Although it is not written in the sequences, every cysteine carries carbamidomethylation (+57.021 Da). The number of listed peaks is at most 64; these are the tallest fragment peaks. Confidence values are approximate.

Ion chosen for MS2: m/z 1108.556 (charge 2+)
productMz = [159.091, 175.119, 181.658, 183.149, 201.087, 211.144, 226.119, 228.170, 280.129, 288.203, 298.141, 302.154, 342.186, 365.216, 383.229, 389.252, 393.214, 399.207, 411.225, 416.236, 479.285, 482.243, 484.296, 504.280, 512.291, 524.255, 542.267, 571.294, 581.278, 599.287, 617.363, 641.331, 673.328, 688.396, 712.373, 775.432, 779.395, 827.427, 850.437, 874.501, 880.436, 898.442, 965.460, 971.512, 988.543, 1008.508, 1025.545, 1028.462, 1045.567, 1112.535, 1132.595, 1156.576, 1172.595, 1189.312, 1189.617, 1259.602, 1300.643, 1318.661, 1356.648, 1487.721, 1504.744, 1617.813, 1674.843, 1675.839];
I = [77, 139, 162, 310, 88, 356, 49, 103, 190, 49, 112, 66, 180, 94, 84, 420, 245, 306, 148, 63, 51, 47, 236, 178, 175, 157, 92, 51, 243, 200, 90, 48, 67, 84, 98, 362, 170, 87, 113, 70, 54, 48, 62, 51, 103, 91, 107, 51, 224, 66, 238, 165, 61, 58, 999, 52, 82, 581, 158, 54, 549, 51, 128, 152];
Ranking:
- EAPLMGIWEGSGNVSALDTLR - 0.99
PTMs: none; Calculated mass: 2215.0943 Da; Backbone bonds with an ion: 19 of 20; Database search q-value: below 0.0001; Observed mass: 2215.097 Da; Order taken from the database: E1-A2
Labelled peaks: Imm-W 159.09; y1 175.12; internal-PL-CO 183.15; b2 201.09; internal-PL 211.14; b3-H2O 280.13; y2 288.20; b3 298.14; internal-LMG 302.15; internal-PLM 342.19; a4 383.23; y3 389.25; b4-H2O 393.21; internal-PLMG 399.21; b4 411.23; y4 504.28; internal-PLMGI 512.29; b5-H2O 524.26; b5 542.27; a6 571.29; b6-H2O 581.28; b6 599.29; y5 617.36; y6 688.40; b7 712.37; y7 775.43; y8 874.50; b8-H2O 880.44; b8 898.44; y9-NH3 971.51; y9 988.54; y19++ 1008.51; y10 1045.57; y11 1132.60; y12-NH3 1172.60; y12 1189.62; y13-H2O 1300.64; y13 1318.66; y14-NH3 1487.72; y14 1504.74; y15 1617.81; y16 1674.84; y16 isotope 1675.84
Likely interfering peptide: LDGVVHSIGFM(+15.99)PQTGMGINPFFDAPYADVSK, 3+, precursor 1109.53. Ions: y7 779.40; y8 850.44; y9 965.46; b10 1025.55; y11 1259.60; y12 1356.65

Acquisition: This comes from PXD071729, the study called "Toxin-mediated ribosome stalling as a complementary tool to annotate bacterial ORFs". The sample was taken from Mycobacterium tuberculosis H37Rv. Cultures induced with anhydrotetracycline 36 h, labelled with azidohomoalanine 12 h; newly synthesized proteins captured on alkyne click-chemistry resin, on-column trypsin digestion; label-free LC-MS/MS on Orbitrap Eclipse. The proteins had been digested by trypsin. Instrument: Orbitrap Eclipse.